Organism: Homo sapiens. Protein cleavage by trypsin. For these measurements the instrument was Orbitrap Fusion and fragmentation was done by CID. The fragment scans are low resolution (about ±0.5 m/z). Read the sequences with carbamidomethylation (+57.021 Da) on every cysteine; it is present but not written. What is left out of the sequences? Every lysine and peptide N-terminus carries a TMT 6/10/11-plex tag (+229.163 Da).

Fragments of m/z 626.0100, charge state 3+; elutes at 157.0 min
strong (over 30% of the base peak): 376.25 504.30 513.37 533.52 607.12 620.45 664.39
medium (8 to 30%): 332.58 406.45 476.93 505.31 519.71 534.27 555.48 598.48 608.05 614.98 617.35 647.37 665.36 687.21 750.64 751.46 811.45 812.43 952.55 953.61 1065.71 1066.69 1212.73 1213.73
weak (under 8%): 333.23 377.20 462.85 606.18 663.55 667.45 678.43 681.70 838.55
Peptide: NLYAFNLFCQK - 99%
Molecular formula: C82[13C]8H136N18[15N]2O21S
Calculated monoisotopic mass: 1875.0119 Da
Intensity explained: 64%
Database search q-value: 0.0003
Source protein: Vam6/Vps39-like protein (VPS39, Q96JC1)
Protein's organism: Homo sapiens
Observed mass: 1875.008 Da
Order taken from the database: N1-F5
Matched peaks: [(607.12, "b8(2+)"), (533.52, "b7(2+)"), (664.39, "y3"), (376.25, "y1"), (504.30, "y2"), (687.21, "b9(2+)"), (406.45, "y4(2+)"), (665.36, "y3 13C"), (811.45, "y4"), (1065.71, "b7"), (952.55, "b6"), (519.71, "y6(2+)"), (812.43, "y4 13C"), (1212.73, "b8"), (476.93, "b6(2+)"), (505.31, "y2 13C"), (647.37, "y3-NH3"), (462.85, "y5(2+)"), (663.55, "a4"), (838.55, "b5"), (377.20, "y1 13C")]